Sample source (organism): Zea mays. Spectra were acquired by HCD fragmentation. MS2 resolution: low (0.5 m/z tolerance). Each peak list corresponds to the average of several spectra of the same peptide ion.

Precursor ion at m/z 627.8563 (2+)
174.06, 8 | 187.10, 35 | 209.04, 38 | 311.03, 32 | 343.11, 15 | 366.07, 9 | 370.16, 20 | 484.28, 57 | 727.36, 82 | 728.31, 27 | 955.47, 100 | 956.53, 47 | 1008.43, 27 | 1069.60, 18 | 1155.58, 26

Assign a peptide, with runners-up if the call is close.
VSIDLNEVPLR, secure, 99%

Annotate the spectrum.
mz,ion
187.10,b2
484.28,y4
727.36,y6
728.31,y6 isotope
955.47,y8
956.53,y8 isotope
1155.58,y10

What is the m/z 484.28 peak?
The ion at m/z 484.28 is y4, corresponding to the last 4 residues (VPLR), charge 1+.

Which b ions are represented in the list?
b2.

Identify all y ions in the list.
y4, y6, y8 and y10.